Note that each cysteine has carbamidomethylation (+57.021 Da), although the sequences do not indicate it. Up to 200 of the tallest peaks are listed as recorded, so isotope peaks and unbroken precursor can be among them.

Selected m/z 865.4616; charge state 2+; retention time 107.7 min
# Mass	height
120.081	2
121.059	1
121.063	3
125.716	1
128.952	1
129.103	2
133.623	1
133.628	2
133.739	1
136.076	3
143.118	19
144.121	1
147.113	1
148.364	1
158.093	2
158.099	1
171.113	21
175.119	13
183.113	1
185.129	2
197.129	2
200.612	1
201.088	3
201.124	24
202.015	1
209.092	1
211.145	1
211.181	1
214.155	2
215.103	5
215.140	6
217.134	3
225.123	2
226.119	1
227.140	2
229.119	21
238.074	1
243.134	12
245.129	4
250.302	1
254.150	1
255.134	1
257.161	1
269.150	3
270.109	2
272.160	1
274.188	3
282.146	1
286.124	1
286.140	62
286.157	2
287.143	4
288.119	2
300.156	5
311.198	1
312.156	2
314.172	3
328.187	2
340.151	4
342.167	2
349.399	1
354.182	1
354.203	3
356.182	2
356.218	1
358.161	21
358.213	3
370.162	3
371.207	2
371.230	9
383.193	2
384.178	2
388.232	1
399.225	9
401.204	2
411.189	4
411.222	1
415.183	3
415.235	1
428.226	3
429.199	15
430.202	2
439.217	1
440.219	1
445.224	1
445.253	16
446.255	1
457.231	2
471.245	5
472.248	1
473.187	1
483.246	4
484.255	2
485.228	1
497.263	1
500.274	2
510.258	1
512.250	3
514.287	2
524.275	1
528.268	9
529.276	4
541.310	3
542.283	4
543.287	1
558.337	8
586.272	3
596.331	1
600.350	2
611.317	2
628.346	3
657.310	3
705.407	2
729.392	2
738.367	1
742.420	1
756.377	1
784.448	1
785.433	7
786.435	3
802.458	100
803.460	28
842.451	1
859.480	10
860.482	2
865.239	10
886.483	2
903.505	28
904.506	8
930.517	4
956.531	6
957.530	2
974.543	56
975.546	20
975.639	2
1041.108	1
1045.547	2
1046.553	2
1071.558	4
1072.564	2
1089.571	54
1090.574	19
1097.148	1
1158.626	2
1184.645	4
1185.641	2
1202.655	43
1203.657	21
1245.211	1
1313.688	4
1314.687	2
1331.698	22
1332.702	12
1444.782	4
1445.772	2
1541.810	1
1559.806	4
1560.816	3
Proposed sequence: AVDLELDATPFLGNVR (very high)
Mods: none | Error: +2.3 ppm | Share of listed intensity explained: 84% | Backbone bonds with an ion: 14 of 15 | Order not fixed by the main ion series: A1-V2
Fragment matches: 175.119 (y(1)) | 274.188 (y(2)) | 388.232 (y(3)) | 445.253 (y(4)) | 558.337 (y(5)) | 705.407 (y(6)) | 802.458 (y(7)) | 903.505 (y(8)) | 974.543 (y(9)) | 1089.571 (y(10)) | 1202.655 (y(11)) | 1331.698 (y(12)) | 1444.782 (y(13)) | 1559.806 (y(14)) | 171.113 (b(2)) | 286.140 (b(3)) | 399.225 (b(4)) | 528.268 (b(5)) | 756.377 (b(7)) | 158.093 (y(1)-NH3) | 257.161 (y(2)-NH3) | 371.207 (y(3)-NH3) | 428.226 (y(4)-NH3) | 541.310 (y(5)-NH3) | 785.433 (y(7)-NH3) | 886.483 (y(8)-NH3) | 956.531 (y(9)-H2O) | 1071.558 (y(10)-H2O) | 1184.645 (y(11)-H2O) | 1313.688 (y(12)-H2O) | 1541.810 (y(14)-H2O) | 510.258 (b(5)-H2O) | 738.367 (b(7)-H2O) | 143.118 (a(2)) | 371.230 (a(4)) | 500.274 (a(5)) | 201.124 (int(DL-CO)) | 215.103 (int(VD)) | 215.140 (int(LE-CO)) | 217.134 (int(PF-CO)) | 225.123 (int(LE-H2O)) | 229.119 (int(DL)) | 243.134 (int(LE)) | 245.129 (int(PF)) | 270.109 (int(DAT-H2O)) | 288.119 (int(DAT)) | 300.156 (int(LDA)) | 328.187 (int(VDL)) | 340.151 (int(DLE-H2O)) | 356.218 (int(LEL)) | 358.161 (int(DLE)) | 358.213 (int(PFL)) | 401.204 (int(LDAT)) | 415.235 (int(PFLG)) | 429.199 (int(ELDA)) | 457.231 (int(VDLE)) | 471.245 (int(DLEL)) | 529.276 (int(PFLGN)) | 628.346 (int(PFLGNV)) | 120.081 (F immonium) | 144.121 (a(2) isotope) | 287.143 (b(3) isotope) | 430.202 (int(ELDA) isotope) | 446.255 (y(4) isotope) | 472.248 (int(DLEL) isotope) | 786.435 (y(7)-NH3 isotope) | 803.460 (y(7) isotope) | 904.506 (y(8) isotope) | 957.530 (y(9)-H2O isotope) | 975.546 (y(9) isotope) | 1072.564 (y(10)-H2O isotope) | 1090.574 (y(10) isotope) | 1185.641 (y(11)-H2O isotope) | 1203.657 (y(11) isotope) | 1314.687 (y(12)-H2O isotope) | 1332.702 (y(12) isotope) | 1560.816 (y(14) isotope)

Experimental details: Protease for the digest: trypsin. MS2 spectra: HCD, acquired on Q Exactive.